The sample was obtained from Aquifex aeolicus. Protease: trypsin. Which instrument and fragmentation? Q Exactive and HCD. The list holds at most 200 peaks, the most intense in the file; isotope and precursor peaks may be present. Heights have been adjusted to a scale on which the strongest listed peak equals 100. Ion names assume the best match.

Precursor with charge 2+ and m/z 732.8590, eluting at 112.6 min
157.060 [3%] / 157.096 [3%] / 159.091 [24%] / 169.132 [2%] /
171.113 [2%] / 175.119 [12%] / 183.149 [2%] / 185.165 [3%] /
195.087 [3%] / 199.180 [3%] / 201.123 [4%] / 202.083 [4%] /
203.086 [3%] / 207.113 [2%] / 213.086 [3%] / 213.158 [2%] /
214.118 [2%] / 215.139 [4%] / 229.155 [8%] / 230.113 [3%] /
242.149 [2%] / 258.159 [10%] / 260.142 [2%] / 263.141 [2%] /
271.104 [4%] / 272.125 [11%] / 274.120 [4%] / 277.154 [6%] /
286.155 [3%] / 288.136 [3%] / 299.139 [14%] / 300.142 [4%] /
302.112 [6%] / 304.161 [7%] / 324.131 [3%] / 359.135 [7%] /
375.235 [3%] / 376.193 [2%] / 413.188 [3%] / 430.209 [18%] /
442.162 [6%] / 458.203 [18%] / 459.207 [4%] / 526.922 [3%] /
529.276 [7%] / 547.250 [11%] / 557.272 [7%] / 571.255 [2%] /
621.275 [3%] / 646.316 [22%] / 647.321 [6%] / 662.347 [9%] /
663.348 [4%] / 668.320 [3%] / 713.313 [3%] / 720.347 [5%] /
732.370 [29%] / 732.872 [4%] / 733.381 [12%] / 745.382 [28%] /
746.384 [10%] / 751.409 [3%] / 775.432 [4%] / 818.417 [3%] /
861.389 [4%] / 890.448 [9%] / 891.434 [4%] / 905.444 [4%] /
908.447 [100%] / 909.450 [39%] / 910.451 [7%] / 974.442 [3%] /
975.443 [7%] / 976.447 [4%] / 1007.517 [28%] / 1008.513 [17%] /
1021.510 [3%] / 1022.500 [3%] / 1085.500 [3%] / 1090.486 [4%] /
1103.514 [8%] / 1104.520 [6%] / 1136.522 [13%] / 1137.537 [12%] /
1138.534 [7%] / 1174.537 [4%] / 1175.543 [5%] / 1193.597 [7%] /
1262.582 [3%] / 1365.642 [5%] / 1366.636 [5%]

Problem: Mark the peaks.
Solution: 908.45: y7; 909.45: y7 isotope; 1007.52: y8; 745.38: y6; 159.09: imm(W); 646.32: y5; 430.21: a4; 458.20: b4; 1008.51: y8 isotope; 175.12: y1; 272.13: b3; 547.25: y4; 746.38: y6 isotope; 258.16: WV-CO internal; 359.14: GDW internal; 910.45: y7 2nd isotope; 557.27: b5; 1193.60: y9; 529.28: a5; 304.16: y2; 647.32: y5 isotope; 302.11: DW internal; 1366.64: y11 isotope; 1365.64: y11; 459.21: b4 isotope; 274.12: DW-CO internal; 157.10: b2; 286.16: WV internal; 214.12: VN internal; 263.14: VY internal

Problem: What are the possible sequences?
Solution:
#1 VGDWVYVVNEER | confident

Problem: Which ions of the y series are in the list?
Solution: y1, y2, y4, y5, y6, y7, y8, y9 and y11.